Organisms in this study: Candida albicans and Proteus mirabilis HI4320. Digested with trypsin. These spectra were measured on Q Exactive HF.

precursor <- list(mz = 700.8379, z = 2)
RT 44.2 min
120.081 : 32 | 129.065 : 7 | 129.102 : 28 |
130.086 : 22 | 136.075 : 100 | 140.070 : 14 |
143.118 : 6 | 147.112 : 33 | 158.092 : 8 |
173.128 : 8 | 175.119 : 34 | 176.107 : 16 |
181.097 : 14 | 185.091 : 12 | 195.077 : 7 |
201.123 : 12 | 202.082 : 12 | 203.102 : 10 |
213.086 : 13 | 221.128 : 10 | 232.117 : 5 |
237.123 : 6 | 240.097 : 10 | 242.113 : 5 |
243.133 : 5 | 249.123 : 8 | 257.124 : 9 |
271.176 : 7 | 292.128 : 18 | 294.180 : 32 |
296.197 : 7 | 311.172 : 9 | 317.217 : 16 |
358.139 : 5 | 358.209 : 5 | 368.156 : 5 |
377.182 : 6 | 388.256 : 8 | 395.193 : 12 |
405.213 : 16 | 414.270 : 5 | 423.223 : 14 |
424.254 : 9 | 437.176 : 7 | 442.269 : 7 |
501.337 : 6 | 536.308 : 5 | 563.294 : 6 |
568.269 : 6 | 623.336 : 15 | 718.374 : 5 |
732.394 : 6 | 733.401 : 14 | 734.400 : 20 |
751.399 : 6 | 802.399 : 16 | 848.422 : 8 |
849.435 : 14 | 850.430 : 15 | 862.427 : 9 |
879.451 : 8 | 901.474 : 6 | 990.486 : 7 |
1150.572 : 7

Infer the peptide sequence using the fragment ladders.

The neutral mass calculated from the precursor m/z 700.8379 and charge 2+ is 1399.661 Da.

y ions in order from the C-terminus, measured from water plus a proton (19.018):
y1 147.112: +128.094 = K
y2 294.180: +147.068 = F
y3 423.223: +129.043 = E
y4 536.308: +113.085 = L/I
y5 623.336: +87.028 = S
y6 751.399: +128.063 = Q
y7 879.451: +128.052 = Q
Final y -> MH+: 521.22 = an unresolved gap

Sequence with mass gaps: <521.22>QQSLEFK. Each L may be isoleucine.

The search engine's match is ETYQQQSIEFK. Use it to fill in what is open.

Gap 521.22 -> ETYQ (521.212)
Total: 1399.662 Da calculated, 1399.661 Da from the precursor.

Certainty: 99%
Annotation:
imm F	120.08
y(1)-H2O	129.10
y(1)-NH3	130.09
imm Y	136.08
y(1)	147.11
internal SI-CO	173.13
internal SI	201.12
a(2)	203.10
b(2)-H2O	213.09
internal IE	243.13
internal QQ	257.12
internal YQ	292.13
y(2)	294.18
y(3)-H2O	405.21
y(3)	423.22
y(4)	536.31
y(5)	623.34
y(6)	751.40
y(7)-NH3	862.43
y(7)	879.45
y(8)-NH3	990.49